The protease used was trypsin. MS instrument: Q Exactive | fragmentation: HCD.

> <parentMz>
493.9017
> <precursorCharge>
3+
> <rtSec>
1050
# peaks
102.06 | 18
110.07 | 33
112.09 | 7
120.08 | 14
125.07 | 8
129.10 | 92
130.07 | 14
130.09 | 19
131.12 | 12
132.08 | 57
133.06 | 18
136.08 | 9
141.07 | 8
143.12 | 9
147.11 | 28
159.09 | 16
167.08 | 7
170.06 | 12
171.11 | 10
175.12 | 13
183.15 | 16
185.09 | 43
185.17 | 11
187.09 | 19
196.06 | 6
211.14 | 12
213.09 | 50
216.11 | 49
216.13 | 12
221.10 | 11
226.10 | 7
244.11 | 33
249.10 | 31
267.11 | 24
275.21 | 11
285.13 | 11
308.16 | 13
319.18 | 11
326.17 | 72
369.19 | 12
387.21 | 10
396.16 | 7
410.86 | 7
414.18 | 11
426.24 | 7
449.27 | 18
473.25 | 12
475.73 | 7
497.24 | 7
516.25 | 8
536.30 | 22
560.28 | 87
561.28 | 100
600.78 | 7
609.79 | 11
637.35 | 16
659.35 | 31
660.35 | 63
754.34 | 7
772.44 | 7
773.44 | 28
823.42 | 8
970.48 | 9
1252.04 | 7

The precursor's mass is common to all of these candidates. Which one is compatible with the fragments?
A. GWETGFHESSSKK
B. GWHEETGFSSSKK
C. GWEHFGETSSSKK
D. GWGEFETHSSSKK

Answer: C, GWEHFGETSSSKK. b and y ions matched in the spectrum: 5 for A, 6 for B, 9 for C and 5 for D.

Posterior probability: 0.99
Ions assigned: immonium E at 102.06, immonium H at 110.07, immonium F at 120.08, y1-H2O at 129.10, y1-NH3 at 130.09, y1 at 147.11, immonium W at 159.09, a2 at 216.11, y4-H2O²⁺ at 216.13, b2-H2O at 226.10, b2 at 244.11, y2 at 275.21, y6²⁺ at 319.18, int. EHF-H2O at 396.16, int. EHF at 414.18, y4 at 449.27, y5 at 536.30, y11-H2O²⁺ at 609.79, y6 at 637.35, y8 at 823.42, y9 at 970.48
Further peaks fit a co-eluting peptide: DPLVSSPNR (2+), giving y1 at 175.12, b2 at 213.09, b3 at 326.17, y4 at 473.25, y5 at 560.28, y6 at 659.35